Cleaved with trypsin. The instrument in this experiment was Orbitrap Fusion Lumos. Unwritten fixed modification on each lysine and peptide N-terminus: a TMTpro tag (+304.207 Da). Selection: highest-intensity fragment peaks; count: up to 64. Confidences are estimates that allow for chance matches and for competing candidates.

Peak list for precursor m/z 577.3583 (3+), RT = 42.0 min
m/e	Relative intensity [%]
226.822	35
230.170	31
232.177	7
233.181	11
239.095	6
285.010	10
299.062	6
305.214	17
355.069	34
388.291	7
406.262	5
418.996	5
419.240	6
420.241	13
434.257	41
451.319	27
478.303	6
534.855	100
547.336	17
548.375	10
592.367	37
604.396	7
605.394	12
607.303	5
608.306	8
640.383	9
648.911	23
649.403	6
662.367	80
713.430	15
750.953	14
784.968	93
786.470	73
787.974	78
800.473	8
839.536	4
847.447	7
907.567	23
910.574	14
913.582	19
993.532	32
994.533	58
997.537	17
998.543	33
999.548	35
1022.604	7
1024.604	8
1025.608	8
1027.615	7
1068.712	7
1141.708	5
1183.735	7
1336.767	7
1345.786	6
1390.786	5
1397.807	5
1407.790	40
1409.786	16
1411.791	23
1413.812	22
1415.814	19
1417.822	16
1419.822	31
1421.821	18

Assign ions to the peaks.
451.319 y1 +K
1068.712 y4 +GQK
534.855 y4++
1183.735 y5 +N[+0.9840]
592.367 y5++
648.911 y6++ +I
434.257 b1 +E
547.336 b2 +I
662.367 b3 +N[+0.9840]
847.447 b5 +GQ
640.383 b6++ +K
406.262 a1
305.214 cleaved tag

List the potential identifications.
EIN[+0.9840]GQKK, 0.98

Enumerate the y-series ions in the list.
y1, y4, y5 and y6.

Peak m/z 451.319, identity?
m/z 451.319 represents y1, namely the last residue (K), charge 1+.

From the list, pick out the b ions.
b1, b2, b3, b5 and b6.